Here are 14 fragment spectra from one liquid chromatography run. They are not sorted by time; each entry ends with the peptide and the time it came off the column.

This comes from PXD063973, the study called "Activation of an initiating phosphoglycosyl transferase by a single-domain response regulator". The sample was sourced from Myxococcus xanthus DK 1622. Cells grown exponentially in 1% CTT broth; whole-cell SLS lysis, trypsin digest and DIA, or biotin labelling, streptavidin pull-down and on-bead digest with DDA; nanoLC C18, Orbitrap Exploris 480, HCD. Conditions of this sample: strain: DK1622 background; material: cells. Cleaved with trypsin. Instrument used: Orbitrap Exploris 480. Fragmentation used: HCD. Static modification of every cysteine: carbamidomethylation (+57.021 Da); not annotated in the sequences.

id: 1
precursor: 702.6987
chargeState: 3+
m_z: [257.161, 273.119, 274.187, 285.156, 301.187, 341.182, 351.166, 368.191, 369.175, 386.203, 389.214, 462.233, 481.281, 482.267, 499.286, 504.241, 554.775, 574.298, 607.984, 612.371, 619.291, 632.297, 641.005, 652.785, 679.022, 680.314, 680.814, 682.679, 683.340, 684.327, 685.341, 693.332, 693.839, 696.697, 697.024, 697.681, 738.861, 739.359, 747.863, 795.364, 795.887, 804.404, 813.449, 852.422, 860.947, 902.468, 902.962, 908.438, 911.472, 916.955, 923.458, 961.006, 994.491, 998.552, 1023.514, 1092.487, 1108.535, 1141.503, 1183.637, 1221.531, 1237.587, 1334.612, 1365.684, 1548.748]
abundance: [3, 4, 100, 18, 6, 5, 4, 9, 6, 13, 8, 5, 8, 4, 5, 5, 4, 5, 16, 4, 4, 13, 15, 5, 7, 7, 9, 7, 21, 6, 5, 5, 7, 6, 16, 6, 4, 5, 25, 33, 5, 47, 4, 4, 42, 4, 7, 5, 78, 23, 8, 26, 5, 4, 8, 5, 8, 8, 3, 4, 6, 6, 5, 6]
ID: ANVTLLEKENAKYQDDVR (confidence 0.99)
Explained peaks:
257.161  a3
274.187  y2
285.156  b3
368.191  b4-H2O
369.175  b4-NH3
386.203  b4
389.214  y3
462.233  y7++
481.281  b5-H2O
499.286  b5
504.241  y4
554.775  y9++
607.984  y15+++
612.371  b6
619.291  y10++
632.297  y5
641.005  y16+++
679.022  y17+++
683.340  y11++
696.697  prec-H2O+++
697.024  prec-NH3+++
738.861  y12-H2O++
739.359  y12-H2O++ M+1
747.863  y12++
795.364  y6
795.887  y13-NH3++
804.404  y13++
860.947  y14++
902.468  y15-H2O++
902.962  y15-NH3++
908.438  b16-NH3++
911.472  y15++
916.955  b16++
923.458  y7
961.006  y16++
994.491  y8
998.552  b9
1108.535  y9
1183.637  b11
1237.587  y10
1365.684  y11
Eluted at 17.6 min

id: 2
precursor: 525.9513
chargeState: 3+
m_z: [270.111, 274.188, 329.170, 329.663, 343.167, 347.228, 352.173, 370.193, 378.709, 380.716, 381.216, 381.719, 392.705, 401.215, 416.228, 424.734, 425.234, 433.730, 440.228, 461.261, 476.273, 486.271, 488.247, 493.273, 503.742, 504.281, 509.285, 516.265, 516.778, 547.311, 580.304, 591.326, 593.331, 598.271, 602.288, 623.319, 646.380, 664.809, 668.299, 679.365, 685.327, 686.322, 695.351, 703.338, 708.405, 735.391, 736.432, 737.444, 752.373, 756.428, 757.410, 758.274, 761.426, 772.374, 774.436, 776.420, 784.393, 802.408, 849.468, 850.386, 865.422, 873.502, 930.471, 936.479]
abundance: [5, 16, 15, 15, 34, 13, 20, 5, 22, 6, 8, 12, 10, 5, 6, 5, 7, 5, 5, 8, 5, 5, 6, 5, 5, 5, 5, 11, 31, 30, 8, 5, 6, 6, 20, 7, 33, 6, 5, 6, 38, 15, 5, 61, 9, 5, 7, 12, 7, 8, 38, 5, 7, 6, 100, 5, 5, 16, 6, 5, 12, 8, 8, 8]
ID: KQSGSNTVQVAESIK (confidence 0.99)
Explained peaks:
343.167  b7-H2O++
347.228  y3
352.173  b7++
392.705  b8-H2O++
401.215  b4
476.273  y4
488.247  b5
547.311  y5
602.288  b6
646.380  y6
685.327  b7-H2O
703.338  b7
756.428  y7-H2O
757.410  y7-NH3
774.436  y7
784.393  b8-H2O
802.408  b8
873.502  y8
930.471  b9
Eluted at 14.5 min

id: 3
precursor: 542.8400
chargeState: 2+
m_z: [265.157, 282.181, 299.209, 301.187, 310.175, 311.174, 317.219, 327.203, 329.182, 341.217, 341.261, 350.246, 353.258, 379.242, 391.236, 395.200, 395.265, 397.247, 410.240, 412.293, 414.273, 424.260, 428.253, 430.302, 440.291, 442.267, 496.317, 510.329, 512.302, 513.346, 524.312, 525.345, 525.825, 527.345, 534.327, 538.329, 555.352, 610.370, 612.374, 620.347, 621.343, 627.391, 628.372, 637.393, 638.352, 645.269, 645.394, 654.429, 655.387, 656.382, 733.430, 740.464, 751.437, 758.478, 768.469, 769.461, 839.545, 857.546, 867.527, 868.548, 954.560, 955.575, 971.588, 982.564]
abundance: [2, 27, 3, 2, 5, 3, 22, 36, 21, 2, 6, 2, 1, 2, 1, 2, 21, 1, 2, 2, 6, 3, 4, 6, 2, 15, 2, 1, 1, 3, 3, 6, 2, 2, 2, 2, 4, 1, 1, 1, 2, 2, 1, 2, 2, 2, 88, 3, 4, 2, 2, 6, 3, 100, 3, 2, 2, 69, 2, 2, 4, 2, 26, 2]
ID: LNVLTNILGK (confidence 0.99)
Explained peaks:
299.209  a3
310.175  b3-NH3
311.174  int(LTN-H2O)
317.219  y3
327.203  b3
329.182  int(LTN)
341.217  int(NIL)
412.293  y4-H2O
428.253  int(NVLT)
430.302  y4
440.291  b4
442.267  int(LTNI)
524.312  b5-NH3
534.327  prec-NH3++
628.372  y6-NH3
638.352  b6-NH3
645.394  y6
740.464  y7-H2O
751.437  b7-NH3
758.478  y7
768.469  b7
857.546  y8
954.560  y9-NH3
971.588  y9
Eluted at 32.1 min

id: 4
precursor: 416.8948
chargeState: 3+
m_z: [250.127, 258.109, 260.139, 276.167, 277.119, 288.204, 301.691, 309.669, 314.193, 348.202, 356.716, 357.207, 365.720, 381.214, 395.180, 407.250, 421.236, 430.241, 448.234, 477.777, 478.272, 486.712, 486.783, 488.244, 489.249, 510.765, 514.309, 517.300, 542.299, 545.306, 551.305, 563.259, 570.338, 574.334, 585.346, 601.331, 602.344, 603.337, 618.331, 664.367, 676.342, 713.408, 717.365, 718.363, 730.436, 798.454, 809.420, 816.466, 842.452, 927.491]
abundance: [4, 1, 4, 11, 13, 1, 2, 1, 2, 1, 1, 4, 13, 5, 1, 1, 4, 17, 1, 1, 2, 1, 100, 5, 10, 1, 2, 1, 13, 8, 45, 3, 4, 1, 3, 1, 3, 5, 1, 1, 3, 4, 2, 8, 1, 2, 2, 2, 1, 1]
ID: FELEQATVRR (confidence 0.99)
Explained peaks:
258.109  int(EQ)
277.119  b2
301.691  y5++
314.193  y2-NH3
356.716  y6-H2O++
357.207  y6-NH3++
365.720  y6++
421.236  y7-H2O++
430.241  y7++
477.777  y8-H2O++
478.272  y8-NH3++
486.783  y8++
514.309  y4-NH3
542.299  y9-H2O++
551.305  y9++
585.346  y5-NH3
713.408  y6-NH3
730.436  y6
842.452  y7-NH3
Eluted at 17.4 min

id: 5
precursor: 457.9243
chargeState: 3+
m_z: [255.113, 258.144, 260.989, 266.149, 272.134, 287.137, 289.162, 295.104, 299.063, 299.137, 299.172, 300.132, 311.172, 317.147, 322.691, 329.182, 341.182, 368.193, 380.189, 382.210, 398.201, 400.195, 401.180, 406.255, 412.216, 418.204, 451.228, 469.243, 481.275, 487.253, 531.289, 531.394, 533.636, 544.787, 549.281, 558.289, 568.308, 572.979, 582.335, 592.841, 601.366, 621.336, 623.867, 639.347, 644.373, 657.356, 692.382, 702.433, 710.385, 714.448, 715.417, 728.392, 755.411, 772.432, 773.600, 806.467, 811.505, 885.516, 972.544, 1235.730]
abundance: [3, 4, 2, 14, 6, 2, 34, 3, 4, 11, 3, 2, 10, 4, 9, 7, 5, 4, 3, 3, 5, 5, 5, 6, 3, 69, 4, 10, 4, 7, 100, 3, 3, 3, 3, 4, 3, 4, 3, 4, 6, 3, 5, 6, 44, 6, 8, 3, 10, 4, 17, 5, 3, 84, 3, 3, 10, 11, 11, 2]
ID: GLASASIGALLENR (confidence 0.99)
Explained peaks:
258.144  int(SIG)
266.149  y4++
272.134  y2-NH3
289.162  y2
311.172  b4-H2O
317.147  int(ASAS)
322.691  y5++
329.182  b4
382.210  b5-H2O
400.195  y3-H2O
401.180  y3-NH3
418.204  y3
469.243  b6-H2O
487.253  b6
531.289  y4
582.335  b7-H2O
639.347  b8-H2O
644.373  y5
657.356  b8
710.385  b9-H2O
715.417  y6
728.392  b9
755.411  y7-NH3
772.432  y7
885.516  y8
972.544  y9
Eluted at 31.2 min

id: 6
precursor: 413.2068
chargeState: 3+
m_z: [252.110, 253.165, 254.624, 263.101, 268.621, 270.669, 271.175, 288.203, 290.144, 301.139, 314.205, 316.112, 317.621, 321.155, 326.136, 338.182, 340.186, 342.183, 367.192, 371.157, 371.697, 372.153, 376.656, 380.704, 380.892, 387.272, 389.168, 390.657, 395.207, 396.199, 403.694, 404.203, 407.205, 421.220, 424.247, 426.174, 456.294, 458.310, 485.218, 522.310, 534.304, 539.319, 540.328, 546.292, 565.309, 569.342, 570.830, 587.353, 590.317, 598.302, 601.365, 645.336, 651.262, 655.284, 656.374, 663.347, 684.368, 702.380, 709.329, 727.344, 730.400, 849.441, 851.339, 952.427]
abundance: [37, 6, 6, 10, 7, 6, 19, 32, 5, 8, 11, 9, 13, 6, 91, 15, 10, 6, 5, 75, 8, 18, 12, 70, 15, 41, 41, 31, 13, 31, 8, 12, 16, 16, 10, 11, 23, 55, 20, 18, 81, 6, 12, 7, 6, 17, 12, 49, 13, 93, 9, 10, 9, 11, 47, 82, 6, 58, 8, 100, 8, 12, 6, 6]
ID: HNHFDEAVLR (confidence 0.99)
Explained peaks:
252.110  b2
263.101  int(FD)
268.621  b4++
271.175  y2-NH3
288.203  y2
316.112  int(DEA)
317.621  b5-NH3++
326.136  b5++
371.157  b3-H2O
387.272  y3
389.168  b3
390.657  b6++
407.205  prec-H2O+++
426.174  b7++
458.310  y4
569.342  y5-H2O
587.353  y5
651.262  b5
684.368  y6-H2O
702.380  y6
849.441  y7
851.339  b7
Eluted at 14.5 min

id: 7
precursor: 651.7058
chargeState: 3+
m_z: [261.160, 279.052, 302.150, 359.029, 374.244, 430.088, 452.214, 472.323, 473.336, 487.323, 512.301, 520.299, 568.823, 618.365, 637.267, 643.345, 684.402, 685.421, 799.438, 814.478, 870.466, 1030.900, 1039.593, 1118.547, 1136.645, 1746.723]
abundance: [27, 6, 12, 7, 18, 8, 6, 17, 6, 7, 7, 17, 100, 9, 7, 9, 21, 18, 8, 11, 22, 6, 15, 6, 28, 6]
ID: LFLLMAQPPQENVLALR (confidence 0.99)
Explained peaks:
261.160  b2
374.244  b3
452.214  int(PPQE)
472.323  y4
487.323  b4
520.299  y9++
568.823  y10++
618.365  b5
814.478  y7
1039.593  y9
1136.645  y10
Eluted at 39.7 min

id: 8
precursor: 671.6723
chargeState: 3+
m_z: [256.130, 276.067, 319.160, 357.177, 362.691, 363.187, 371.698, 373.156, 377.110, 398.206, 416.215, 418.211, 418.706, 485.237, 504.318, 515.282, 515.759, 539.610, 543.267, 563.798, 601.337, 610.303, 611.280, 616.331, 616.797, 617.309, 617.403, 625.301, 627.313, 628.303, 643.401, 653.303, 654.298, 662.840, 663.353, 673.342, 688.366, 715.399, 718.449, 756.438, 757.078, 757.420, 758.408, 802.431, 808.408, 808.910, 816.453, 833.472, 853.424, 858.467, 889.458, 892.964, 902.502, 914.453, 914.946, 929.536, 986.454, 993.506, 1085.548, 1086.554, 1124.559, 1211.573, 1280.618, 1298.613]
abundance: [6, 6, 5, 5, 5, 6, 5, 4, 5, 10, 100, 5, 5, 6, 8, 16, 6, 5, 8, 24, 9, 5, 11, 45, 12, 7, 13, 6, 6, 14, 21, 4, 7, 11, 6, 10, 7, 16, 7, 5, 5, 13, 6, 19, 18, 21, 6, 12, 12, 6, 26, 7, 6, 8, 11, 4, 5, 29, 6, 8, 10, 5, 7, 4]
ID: KVYLLTDCMSSVTVPDGK (confidence 0.99)
Explained peaks:
276.067  int(DC)
319.160  y3
377.110  int(TDC)
398.206  y4-H2O
416.215  y4
504.318  b4
515.282  y5
616.331  y6
617.403  b5
715.399  y7
718.449  b6
802.431  y8
816.453  b7-NH3
833.472  b7
889.458  y9
993.506  b8
1211.573  b10
1298.613  b11
Eluted at 26.5 min

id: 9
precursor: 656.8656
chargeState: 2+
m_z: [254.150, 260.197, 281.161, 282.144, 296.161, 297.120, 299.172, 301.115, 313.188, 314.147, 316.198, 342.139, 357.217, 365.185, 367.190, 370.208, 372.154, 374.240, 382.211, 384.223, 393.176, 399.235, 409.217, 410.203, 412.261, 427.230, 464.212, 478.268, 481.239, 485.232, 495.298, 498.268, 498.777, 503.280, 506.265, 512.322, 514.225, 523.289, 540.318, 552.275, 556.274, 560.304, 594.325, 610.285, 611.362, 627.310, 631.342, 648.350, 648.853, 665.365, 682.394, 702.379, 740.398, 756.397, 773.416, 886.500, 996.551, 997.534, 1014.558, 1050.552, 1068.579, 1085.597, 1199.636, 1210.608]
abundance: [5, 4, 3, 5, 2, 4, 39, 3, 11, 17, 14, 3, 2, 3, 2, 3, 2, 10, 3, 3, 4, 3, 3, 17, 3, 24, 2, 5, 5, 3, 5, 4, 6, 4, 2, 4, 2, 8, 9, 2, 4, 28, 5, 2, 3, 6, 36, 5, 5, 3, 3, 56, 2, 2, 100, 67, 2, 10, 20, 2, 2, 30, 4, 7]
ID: LNAQLAAAGENIK (confidence 0.99)
Explained peaks:
260.197  y2
281.161  b3-H2O
282.144  b3-NH3
299.172  b3
301.115  int(GEN)
313.188  int(AQL)
314.147  int(NAQ)
357.217  y3-NH3
372.154  int(AGEN)
374.240  y3
384.223  int(AQLA)
399.235  a4
409.217  b4-H2O
410.203  b4-NH3
427.230  b4
498.777  y10-H2O++
503.280  y4
512.322  a5
523.289  b5-NH3
540.318  b5
560.304  y5
594.325  b6-NH3
631.342  y6
648.350  prec-NH3++
648.853  prec-NH3++ M+1
665.365  b7-NH3
682.394  b7
702.379  y7
773.416  y8
886.500  y9
996.551  y10-H2O
997.534  y10-NH3
1014.558  y10
1068.579  y11-NH3
1085.597  y11
1199.636  y12
Eluted at 19.4 min

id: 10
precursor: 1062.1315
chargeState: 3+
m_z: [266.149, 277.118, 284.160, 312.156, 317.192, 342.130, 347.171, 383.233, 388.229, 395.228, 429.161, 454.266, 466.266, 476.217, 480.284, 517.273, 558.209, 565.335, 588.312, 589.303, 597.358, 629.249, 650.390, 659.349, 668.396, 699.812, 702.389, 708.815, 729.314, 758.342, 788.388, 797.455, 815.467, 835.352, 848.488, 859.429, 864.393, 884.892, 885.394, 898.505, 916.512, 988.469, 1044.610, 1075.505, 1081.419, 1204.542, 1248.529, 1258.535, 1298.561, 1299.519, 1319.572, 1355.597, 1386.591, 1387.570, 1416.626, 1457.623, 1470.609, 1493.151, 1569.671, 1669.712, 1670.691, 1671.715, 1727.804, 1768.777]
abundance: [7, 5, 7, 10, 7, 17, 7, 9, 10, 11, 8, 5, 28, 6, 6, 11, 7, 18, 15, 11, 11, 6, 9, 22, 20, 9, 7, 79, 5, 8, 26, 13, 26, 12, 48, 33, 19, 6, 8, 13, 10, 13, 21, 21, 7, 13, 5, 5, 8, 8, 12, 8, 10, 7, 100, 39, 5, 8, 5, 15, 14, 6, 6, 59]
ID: AQFELTEGEHEDAPDVPDESEAEAAEAAAR (confidence 0.99)
Explained peaks:
277.118  int(FE)
312.156  int(PDV)
317.192  y3
342.130  int(PDE)
347.171  b3
388.229  y4
429.161  int(PDES)
476.217  b4
517.273  y5
558.209  int(PDESE)
588.312  y6
589.303  b5
659.349  y7
699.812  y14-H2O++
708.815  y14++
729.314  b13++
758.342  y15++
788.388  y8
835.352  b15++
859.429  y9
864.393  y17++
884.892  b16++
885.394  b16++ M+1
988.469  y10
1075.505  y11
1204.542  y12
1298.561  y25++
1319.572  y13
1386.591  b12
1416.626  y14
1457.623  b13
1493.151  y28++
1669.712  b15
1727.804  y17
1768.777  b16
Eluted at 24.2 min

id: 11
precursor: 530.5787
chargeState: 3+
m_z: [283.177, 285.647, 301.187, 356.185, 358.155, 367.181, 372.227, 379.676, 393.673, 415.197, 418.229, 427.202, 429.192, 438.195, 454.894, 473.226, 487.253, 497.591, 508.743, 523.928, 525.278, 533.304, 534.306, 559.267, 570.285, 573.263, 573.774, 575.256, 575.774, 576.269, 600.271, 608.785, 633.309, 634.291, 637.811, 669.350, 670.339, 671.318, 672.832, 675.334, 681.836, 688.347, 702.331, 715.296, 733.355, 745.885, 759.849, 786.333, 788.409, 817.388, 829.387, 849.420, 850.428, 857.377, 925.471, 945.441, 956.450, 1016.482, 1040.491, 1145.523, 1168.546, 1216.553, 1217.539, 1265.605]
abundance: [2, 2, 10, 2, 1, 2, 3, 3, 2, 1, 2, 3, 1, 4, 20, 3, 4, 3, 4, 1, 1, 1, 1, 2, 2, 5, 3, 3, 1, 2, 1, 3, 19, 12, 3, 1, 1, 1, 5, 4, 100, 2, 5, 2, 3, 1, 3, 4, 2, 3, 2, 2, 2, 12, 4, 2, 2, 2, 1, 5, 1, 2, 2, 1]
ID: ADEQRDAAVM[+15.9949]DAPGK (confidence 0.99)
Explained peaks:
283.177  y3-H2O
301.187  y3
358.155  b6++
367.181  y7++
372.227  y4
393.673  b7++
429.192  b8++
487.253  y5
570.285  y6-CH4SO
573.774  y11++
600.271  b5
634.291  y6
637.811  y12++
670.339  y13-CH4SO++
702.331  y13++
715.296  b6
733.355  y7
759.849  y14++
786.333  b7
857.377  b8
956.450  b9
Eluted at 9.5 min

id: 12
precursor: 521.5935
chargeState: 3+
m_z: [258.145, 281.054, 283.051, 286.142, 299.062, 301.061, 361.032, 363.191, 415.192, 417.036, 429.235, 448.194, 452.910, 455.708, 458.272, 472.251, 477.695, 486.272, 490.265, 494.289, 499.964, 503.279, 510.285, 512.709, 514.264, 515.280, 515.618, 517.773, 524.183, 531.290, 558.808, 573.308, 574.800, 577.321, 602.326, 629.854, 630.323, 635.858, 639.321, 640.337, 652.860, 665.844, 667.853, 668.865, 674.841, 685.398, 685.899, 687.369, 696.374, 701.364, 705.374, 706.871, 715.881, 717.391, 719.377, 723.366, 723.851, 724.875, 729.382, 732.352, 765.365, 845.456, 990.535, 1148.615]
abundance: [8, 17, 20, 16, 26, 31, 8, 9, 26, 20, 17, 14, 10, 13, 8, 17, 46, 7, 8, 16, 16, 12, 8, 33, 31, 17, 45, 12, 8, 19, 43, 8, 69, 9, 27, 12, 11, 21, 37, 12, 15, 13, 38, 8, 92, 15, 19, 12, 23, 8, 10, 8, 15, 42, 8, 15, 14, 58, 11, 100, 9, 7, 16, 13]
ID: VDAESASALRAESEK (confidence 0.99)
Explained peaks:
258.145  a3
286.142  b3
363.191  y3
415.192  b4
531.290  y10++
574.800  y11++
630.323  y12-H2O++
639.321  y12++
665.844  y13-H2O++
674.841  y13++
701.364  y6-H2O
719.377  y6
723.366  y14-H2O++
723.851  y14-NH3++
732.352  y14++
990.535  y9
1148.615  y11
Eluted at 13.5 min

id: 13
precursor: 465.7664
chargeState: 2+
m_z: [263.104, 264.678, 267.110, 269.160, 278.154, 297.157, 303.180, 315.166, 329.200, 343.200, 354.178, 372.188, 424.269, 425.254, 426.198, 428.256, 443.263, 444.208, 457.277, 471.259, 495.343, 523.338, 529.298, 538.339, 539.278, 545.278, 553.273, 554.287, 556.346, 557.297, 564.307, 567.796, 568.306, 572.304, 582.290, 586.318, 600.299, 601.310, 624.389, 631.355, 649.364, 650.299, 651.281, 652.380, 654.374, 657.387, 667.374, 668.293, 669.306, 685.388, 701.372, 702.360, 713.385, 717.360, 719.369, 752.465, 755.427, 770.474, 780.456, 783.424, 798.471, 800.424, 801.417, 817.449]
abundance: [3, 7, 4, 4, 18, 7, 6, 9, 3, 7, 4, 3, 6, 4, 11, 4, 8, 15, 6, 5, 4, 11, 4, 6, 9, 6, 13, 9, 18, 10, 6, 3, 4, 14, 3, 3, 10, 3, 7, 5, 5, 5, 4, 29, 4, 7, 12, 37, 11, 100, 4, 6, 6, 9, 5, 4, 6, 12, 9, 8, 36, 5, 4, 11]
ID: IKGGTVEIN (confidence 0.95)
Explained peaks:
315.166  int(GGTV)
343.200  b7++
457.277  b5
538.339  b6-H2O
556.346  b6
557.297  y5-H2O
667.374  b7-H2O
685.388  b7
770.474  a8
780.456  b8-H2O
798.471  b8
800.424  y8-NH3
817.449  y8
Eluted at 14.0 min

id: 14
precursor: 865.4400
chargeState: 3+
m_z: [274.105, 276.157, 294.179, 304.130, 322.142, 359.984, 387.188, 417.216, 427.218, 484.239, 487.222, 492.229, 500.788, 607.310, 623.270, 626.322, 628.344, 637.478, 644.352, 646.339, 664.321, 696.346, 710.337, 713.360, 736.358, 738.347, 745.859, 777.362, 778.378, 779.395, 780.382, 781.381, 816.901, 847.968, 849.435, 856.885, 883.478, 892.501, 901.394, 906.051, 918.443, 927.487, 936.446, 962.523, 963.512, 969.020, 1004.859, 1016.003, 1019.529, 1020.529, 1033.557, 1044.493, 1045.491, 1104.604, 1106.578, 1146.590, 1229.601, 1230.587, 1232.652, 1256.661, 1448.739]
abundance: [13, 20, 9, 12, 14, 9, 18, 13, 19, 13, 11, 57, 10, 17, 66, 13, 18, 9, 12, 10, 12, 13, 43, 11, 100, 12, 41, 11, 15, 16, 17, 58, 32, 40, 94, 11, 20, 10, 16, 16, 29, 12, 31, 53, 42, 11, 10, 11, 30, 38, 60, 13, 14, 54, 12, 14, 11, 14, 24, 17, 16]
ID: YGTITAGNASPLTDGAAALLLMSEEK (confidence 0.99)
Explained peaks:
274.105  int(TDG)
276.157  y2
304.130  b3-H2O
322.142  b3
387.188  y3-H2O
417.216  b4-H2O
427.218  int(PLTD)
484.239  int(PLTDG)
492.229  y4
607.310  b6
623.270  y5
664.321  b7
736.358  y6
778.378  b8
849.435  y7
918.443  b10-H2O
936.446  b10
962.523  y8
1033.557  y9
1104.604  y10
1146.590  b12
1229.601  b13-H2O
1230.587  b13-NH3
1232.652  y12
1448.739  y14
Eluted at 40.8 min